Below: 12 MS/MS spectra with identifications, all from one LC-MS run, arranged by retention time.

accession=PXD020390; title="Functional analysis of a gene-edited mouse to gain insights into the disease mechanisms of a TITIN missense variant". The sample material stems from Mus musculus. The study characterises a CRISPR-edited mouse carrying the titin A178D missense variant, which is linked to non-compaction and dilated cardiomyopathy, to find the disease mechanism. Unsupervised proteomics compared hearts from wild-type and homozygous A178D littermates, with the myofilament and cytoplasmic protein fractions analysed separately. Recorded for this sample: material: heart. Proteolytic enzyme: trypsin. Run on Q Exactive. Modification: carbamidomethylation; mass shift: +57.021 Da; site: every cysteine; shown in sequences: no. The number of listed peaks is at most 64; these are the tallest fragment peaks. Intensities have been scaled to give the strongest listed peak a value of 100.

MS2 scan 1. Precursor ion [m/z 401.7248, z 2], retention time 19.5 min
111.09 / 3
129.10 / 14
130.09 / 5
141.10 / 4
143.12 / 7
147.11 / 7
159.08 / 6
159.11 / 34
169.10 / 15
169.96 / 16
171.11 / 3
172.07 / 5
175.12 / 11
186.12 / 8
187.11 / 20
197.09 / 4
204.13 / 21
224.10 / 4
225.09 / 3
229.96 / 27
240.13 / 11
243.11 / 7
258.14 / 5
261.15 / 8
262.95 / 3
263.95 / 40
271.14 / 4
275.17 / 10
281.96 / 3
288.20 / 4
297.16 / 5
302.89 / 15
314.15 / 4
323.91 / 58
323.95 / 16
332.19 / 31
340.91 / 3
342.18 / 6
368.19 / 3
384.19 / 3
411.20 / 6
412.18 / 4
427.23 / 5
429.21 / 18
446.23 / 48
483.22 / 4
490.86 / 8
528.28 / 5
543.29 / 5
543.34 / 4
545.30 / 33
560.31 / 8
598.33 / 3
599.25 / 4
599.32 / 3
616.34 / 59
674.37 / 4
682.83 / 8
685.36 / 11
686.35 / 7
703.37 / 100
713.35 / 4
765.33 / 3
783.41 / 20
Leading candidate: VSAVNGAGK, firm, 99%
Ion assignments:
- 147.11: y1
- 204.13: y2
- 275.17: y3
- 332.19: y4
- 446.23: y5
- 545.30: y6
- 616.34: y7
- 703.37: y8
- 187.11: b2
- 258.14: b3
- 528.28: b6
- 599.32: b7
- 129.10: y1-H2O
- 130.09: y1-NH3
- 186.12: y2-H2O
- 429.21: y5-NH3
- 685.36: y8-H2O
- 686.35: y8-NH3
- 169.10: b2-H2O
- 240.13: b3-H2O
- 159.11: a2
- 143.12: int. AV-CO
- 159.08: int. SA
- 171.11: int. AV
- 172.07: int. NG
- 243.11: int. NGA
- 271.14: int. VNG
- 342.18: int. AVNG

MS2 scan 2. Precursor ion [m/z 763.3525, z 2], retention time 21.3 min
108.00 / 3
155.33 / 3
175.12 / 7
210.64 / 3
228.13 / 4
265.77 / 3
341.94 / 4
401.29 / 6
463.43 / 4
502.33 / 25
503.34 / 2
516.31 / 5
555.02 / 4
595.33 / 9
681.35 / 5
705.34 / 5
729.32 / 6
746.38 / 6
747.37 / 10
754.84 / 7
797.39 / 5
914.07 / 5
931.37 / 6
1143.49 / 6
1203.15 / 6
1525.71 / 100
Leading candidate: LNRDDDSDVHSPR, good, 90%
Ion assignments:
- 175.12: y1
- 595.33: y5
- 797.39: y7
- 228.13: b2
- 729.32: b6
- 931.37: b8
- 754.84: precursor-NH3++

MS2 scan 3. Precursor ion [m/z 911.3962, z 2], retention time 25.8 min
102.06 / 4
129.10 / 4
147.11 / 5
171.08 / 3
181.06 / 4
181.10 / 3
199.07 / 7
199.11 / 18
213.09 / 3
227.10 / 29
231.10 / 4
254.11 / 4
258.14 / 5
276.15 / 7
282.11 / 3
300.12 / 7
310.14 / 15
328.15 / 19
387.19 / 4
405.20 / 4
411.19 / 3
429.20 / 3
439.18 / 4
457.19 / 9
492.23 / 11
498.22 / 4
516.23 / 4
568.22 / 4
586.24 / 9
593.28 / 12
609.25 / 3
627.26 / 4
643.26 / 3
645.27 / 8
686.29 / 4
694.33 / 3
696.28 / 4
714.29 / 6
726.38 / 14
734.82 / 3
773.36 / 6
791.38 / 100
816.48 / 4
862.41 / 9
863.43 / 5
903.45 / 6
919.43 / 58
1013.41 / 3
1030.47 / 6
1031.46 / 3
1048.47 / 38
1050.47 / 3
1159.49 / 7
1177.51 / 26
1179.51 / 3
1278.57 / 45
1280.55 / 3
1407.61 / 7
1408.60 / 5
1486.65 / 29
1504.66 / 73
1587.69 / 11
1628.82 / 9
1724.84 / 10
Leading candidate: ESTPETEEGAPTTSEEK, firm, 99%
Ion assignments:
- 147.11: y1
- 276.15: y2
- 405.20: y3
- 492.23: y4
- 593.28: y5
- 694.33: y6
- 791.38: y7
- 862.41: y8
- 919.43: y9
- 1048.47: y10
- 1177.51: y11
- 1278.57: y12
- 1407.61: y13
- 1504.66: y14
- 645.27: b6
- 129.10: y1-H2O
- 258.14: y2-H2O
- 387.19: y3-H2O
- 773.36: y7-H2O
- 1030.47: y10-H2O
- 516.23: y10-NH3++
- 1486.65: y14-H2O
- 1587.69: y15-H2O
- 199.07: b2-H2O
- 300.12: b3-H2O
- 627.26: b6-H2O
- 1013.41: b10-H2O
- 102.06: a1
- 181.10: int. TP-H2O
- 199.11: int. TP
- 213.09: int. ET-H2O
- 227.10: int. PE
- 231.10: int. ET
- 310.14: int. TPE-H2O
- 328.15: int. TPE
- 429.20: int. TPET
- 457.19: int. PETE
- 586.24: int. PETEE
- 643.26: int. PETEEG

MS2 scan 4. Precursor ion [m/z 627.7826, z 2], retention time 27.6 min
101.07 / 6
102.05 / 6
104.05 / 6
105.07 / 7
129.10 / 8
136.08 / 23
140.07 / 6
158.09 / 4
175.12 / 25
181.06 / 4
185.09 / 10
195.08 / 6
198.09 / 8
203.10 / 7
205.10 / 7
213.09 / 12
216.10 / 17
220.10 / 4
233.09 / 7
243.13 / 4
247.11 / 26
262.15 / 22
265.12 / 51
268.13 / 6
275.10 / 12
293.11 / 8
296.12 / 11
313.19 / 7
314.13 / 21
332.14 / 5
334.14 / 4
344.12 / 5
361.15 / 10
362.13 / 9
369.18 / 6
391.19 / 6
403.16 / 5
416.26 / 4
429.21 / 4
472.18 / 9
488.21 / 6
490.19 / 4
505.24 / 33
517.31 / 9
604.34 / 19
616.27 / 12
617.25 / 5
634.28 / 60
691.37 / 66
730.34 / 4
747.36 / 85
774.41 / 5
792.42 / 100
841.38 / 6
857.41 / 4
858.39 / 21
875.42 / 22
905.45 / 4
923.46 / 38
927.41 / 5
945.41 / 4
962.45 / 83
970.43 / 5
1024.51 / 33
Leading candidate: EYSQLENESR, firm, 99%
Ion assignments:
- 175.12: y1
- 262.15: y2
- 391.19: y3
- 505.24: y4
- 634.28: y5
- 747.36: y6
- 875.42: y7
- 962.45: y8
- 293.11: b2
- 158.09: y1-NH3
- 488.21: y4-NH3
- 616.27: y5-H2O
- 617.25: y5-NH3
- 730.34: y6-NH3
- 857.41: y7-H2O
- 858.39: y7-NH3
- 429.21: y7-H2O++
- 275.10: b2-H2O
- 362.13: b3-H2O
- 490.19: b4-H2O
- 102.05: a1
- 265.12: a2
- 198.09: int. SQ-H2O
- 216.10: int. SQ
- 243.13: int. LE
- 101.07: immonium Q
- 136.08: immonium Y
Probably co-isolated: ETTMTSSTQIR, 2+, precursor 627.80. Ions: b3 332.14, y3 416.26, y4 517.31, y5 604.34, y6 691.37, y7 792.42, y8 923.46, y9 1024.51

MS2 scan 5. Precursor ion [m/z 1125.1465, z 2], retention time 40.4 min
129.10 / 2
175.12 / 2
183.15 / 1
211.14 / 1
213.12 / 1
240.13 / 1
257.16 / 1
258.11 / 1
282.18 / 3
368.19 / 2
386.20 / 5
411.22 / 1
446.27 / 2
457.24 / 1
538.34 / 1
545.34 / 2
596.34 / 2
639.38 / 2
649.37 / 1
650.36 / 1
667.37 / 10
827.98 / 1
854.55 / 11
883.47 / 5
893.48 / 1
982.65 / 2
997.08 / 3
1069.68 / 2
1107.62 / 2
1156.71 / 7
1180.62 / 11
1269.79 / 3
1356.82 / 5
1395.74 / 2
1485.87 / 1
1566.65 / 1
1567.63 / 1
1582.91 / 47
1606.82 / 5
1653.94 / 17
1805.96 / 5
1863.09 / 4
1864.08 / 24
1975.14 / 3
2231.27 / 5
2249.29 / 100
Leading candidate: KQEPIAPESISSKPVIVTGLR, firm, 99%
Ion assignments:
- 175.12: y1
- 446.27: y4
- 545.34: y5
- 854.55: y8
- 982.65: y9
- 1069.68: y10
- 1156.71: y11
- 1269.79: y12
- 1356.82: y13
- 1485.87: y14
- 1582.91: y15
- 1653.94: y16
- 1864.08: y18
- 997.08: y19++
- 257.16: b2
- 386.20: b3
- 596.34: b5
- 667.37: b6
- 893.48: b8
- 1180.62: b11
- 1395.74: b13
- 1975.14: y19-H2O
- 240.13: b2-NH3
- 368.19: b3-H2O
- 649.37: b6-H2O
- 650.36: b6-NH3
- 639.38: a6
- 2249.29: precursor
- 183.15: int. PI-CO
- 211.14: int. PI
- 258.11: int. QE
- 282.18: int. PIA
- 411.22: int. EPIA

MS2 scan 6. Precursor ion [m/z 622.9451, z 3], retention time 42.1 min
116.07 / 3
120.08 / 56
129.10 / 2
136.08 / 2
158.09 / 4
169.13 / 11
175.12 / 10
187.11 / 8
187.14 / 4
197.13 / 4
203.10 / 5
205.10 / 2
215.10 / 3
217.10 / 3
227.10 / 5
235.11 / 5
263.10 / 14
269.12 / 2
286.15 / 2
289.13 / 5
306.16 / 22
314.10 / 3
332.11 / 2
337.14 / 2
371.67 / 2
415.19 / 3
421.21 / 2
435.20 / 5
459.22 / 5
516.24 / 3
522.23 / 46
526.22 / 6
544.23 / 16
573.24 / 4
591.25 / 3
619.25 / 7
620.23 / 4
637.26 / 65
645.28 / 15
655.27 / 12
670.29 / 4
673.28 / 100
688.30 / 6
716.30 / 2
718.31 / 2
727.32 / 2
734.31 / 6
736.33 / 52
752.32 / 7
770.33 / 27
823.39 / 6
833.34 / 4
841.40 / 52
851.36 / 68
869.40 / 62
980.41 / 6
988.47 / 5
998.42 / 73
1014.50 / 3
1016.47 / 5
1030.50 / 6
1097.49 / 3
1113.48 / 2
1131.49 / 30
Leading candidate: EREEEPVFDVDSEMR, firm, 99%
Ion assignments:
- 175.12: y1
- 306.16: y2
- 435.20: y3
- 522.23: y4
- 637.26: y5
- 736.33: y6
- 851.36: y7
- 998.42: y8
- 1097.49: y9
- 286.15: b2
- 415.19: b3
- 544.23: b4
- 673.28: b5
- 337.14: b5++
- 770.33: b6
- 869.40: b7
- 1016.47: b8
- 1131.49: b9
- 158.09: y1-NH3
- 289.13: y2-NH3
- 619.25: y5-H2O
- 620.23: y5-NH3
- 718.31: y6-H2O
- 833.34: y7-H2O
- 980.41: y8-H2O
- 269.12: b2-NH3
- 526.22: b4-H2O
- 655.27: b5-H2O
- 752.32: b6-H2O
- 1113.48: b9-H2O
- 516.24: a4
- 645.28: a5
- 841.40: a7
- 988.47: a8
- 169.13: int. PV-CO
- 187.11: int. DV-CO
- 197.13: int. PV
- 215.10: int. DV
- 227.10: int. EP
- 235.11: int. FD-CO
- 263.10: int. FD
- 314.10: int. DSE-H2O
- 332.11: int. DSE
- 459.22: int. PVFD
- 120.08: immonium F

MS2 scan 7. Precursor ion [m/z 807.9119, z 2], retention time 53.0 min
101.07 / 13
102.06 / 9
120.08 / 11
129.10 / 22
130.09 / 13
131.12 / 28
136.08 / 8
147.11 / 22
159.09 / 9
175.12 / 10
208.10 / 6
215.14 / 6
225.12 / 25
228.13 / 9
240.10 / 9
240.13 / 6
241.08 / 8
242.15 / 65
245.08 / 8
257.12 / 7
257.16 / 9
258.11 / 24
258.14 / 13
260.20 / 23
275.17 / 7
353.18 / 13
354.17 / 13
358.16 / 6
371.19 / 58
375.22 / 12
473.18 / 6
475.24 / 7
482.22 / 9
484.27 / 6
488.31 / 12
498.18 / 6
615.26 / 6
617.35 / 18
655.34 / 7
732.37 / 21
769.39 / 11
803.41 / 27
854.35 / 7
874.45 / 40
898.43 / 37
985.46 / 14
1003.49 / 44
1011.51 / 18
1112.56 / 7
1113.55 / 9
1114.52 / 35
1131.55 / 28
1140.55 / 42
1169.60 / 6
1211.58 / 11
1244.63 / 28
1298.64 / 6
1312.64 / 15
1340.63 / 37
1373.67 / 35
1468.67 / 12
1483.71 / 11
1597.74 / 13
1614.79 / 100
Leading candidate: LQELQEAADELDLK, firm, 99%
Ion assignments:
- 147.11: y1
- 260.20: y2
- 375.22: y3
- 488.31: y4
- 617.35: y5
- 732.37: y6
- 803.41: y7
- 874.45: y8
- 1003.49: y9
- 1131.55: y10
- 1244.63: y11
- 1373.67: y12
- 242.15: b2
- 371.19: b3
- 484.27: b4
- 129.10: y1-H2O
- 130.09: y1-NH3
- 1113.55: y10-H2O
- 1114.52: y10-NH3
- 1483.71: y13-H2O
- 225.12: b2-NH3
- 353.18: b3-H2O
- 354.17: b3-NH3
- 240.10: int. QE-H2O
- 245.08: int. DE
- 258.11: int. QE
- 358.16: int. DEL
- 473.18: int. DELD
- 101.07: immonium Q
- 102.06: immonium E

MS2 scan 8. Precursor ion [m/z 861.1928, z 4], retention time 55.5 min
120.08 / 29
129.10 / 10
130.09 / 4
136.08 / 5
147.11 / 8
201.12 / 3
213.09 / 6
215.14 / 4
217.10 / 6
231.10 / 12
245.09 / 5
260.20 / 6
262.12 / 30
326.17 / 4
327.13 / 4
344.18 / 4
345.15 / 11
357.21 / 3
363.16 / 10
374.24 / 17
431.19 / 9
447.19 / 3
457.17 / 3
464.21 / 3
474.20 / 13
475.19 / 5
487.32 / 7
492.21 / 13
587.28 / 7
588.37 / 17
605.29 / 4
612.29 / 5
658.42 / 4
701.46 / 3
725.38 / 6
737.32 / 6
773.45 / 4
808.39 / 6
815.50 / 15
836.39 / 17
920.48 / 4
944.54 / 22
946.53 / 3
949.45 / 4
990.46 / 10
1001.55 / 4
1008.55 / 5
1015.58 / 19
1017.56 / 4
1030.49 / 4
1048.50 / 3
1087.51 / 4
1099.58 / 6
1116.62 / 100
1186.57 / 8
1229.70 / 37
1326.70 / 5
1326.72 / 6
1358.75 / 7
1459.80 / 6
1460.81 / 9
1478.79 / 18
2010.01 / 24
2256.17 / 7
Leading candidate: AGVGEHADVPGPVMVEEKLEAPDIDLDLELRK, good, 90%
Ion assignments:
- 147.11: y1
- 658.42: y5
- 773.45: y6
- 1001.55: y8
- 1326.72: y11
- 2256.17: y19
- 737.32: b8
- 836.39: b9
- 990.46: b11
- 1087.51: b12
- 1186.57: b13
- 129.10: y1-H2O
- 130.09: y1-NH3
- 808.39: a9
Probably co-isolated: FNTEITAENLTINLK, 2+, precursor 860.95. Ions: y2 260.20, b2 262.12, b3 363.16, y3 374.24, y4 487.32, b4 492.21, y5 588.37, b5 605.29, y6 701.46, y7 815.50, y8 944.54, y10 1116.62, y11 1229.70, y12 1358.75, y13 1459.80

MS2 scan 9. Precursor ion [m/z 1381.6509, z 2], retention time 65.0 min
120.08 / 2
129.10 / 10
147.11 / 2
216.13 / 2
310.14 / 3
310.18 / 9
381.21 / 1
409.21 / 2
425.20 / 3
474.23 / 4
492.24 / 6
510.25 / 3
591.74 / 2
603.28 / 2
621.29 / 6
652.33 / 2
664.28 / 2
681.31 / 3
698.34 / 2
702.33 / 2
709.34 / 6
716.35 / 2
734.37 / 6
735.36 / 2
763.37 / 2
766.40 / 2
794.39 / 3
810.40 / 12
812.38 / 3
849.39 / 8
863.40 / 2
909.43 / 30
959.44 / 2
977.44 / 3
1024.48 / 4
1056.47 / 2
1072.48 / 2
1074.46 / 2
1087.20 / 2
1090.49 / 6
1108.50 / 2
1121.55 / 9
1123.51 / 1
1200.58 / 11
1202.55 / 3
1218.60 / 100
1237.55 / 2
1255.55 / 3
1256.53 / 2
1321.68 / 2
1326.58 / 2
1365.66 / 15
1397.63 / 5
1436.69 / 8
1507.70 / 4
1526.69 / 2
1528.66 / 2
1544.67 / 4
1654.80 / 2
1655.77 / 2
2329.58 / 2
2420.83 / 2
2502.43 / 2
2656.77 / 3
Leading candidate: FSKEEIDQMFAAFPPDVTGNLDYK, firm, 99%
Ion assignments:
- 147.11: y1
- 310.18: y2
- 425.20: y3
- 652.33: y5
- 709.34: y6
- 810.40: y7
- 1024.48: y9
- 1121.55: y10
- 1218.60: y11
- 1365.66: y12
- 1436.69: y13
- 1654.80: y15
- 492.24: b4
- 621.29: b5
- 734.37: b6
- 849.39: b7
- 977.44: b8
- 1108.50: b9
- 1255.55: b10
- 1326.58: b11
- 1397.63: b12
- 1544.67: b13
- 129.10: y1-H2O
- 1200.58: y11-H2O
- 474.23: b4-H2O
- 603.28: b5-H2O
- 716.35: b6-H2O
- 959.44: b8-H2O
- 1090.49: b9-H2O
- 1237.55: b10-H2O
- 1526.69: b13-H2O
- 812.38: b14-H2O++
- 216.13: int. SK
- 310.14: int. PPD
- 409.21: int. PPDV
- 510.25: int. PPDVT
- 120.08: immonium F

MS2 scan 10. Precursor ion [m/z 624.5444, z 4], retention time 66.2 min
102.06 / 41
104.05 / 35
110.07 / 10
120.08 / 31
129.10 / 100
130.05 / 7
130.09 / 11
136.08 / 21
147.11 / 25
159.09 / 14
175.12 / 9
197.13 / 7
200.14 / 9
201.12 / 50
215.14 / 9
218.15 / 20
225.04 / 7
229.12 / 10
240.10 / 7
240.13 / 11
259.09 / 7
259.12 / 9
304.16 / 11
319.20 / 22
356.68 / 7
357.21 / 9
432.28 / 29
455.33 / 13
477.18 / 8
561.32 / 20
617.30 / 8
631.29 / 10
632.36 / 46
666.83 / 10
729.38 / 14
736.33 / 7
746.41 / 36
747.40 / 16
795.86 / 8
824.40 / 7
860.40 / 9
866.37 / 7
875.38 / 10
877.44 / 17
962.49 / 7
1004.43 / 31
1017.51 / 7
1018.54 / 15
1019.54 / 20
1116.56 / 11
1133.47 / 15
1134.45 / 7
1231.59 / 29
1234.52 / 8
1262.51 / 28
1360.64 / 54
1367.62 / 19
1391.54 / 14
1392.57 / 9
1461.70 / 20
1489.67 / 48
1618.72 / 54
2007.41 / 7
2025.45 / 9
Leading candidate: VKEMTERLEDEEEMNAELTAK, firm, 98%
Ion assignments:
- 147.11: y1
- 218.15: y2
- 319.20: y3
- 432.28: y4
- 561.32: y5
- 632.36: y6
- 877.44: y8
- 357.21: b3
- 1116.56: b9
- 1231.59: b10
- 1360.64: b11
- 1489.67: b12
- 1618.72: b13
- 875.38: b14++
- 129.10: y1-H2O
- 130.09: y1-NH3
- 200.14: y2-H2O
- 201.12: y2-NH3
- 729.38: y7-NH3
- 197.13: int. LT-H2O
- 215.14: int. LT
- 259.09: int. EE
- 102.06: immonium E
- 104.05: immonium M

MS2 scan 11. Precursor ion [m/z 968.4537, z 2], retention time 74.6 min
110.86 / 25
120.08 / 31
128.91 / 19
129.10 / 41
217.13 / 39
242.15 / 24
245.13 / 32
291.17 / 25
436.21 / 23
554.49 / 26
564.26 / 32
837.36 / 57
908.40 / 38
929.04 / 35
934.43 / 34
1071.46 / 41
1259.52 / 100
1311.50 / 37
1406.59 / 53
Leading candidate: LMATLFSTYASADTGDSGK, good, 90%
Ion assignments:
- 291.17: y3
- 564.26: y6
- 837.36: y9
- 908.40: y10
- 1071.46: y11
- 245.13: b2
- 129.10: y1-H2O
- 217.13: a2
- 120.08: immonium F

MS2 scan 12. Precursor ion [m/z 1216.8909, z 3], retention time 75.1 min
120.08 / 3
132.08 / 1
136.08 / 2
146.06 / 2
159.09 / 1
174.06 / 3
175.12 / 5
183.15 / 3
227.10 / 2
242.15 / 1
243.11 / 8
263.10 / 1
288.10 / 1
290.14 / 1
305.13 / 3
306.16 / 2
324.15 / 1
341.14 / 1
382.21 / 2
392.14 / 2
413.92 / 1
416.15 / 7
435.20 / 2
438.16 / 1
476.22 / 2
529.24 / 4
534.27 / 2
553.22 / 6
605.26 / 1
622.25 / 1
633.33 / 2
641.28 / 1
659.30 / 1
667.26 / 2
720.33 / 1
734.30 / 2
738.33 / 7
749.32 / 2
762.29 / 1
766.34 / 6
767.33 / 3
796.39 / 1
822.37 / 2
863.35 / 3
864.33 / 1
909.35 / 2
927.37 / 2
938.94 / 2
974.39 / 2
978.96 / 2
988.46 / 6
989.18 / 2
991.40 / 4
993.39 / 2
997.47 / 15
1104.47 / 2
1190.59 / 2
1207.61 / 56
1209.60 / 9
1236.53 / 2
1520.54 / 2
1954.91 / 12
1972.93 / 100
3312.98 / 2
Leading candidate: FDEVSSDFVTFSWEPPENDGGVPISNYVVEMR, good, 90%
Ion assignments:
- 175.12: y1
- 306.16: y2
- 435.20: y3
- 534.27: y4
- 633.33: y5
- 997.47: y8
- 1207.61: y10
- 1972.93: y18
- 263.10: b2
- 392.14: b3
- 927.37: b8
- 1190.59: y10-NH3
- 1954.91: y18-H2O
- 762.29: b7-H2O
- 909.35: b8-H2O
- 227.10: int. EP
- 324.15: int. EPP
- 341.14: int. PEN
- 553.22: int. PPEND
- 120.08: immonium F
- 136.08: immonium Y
- 159.09: immonium W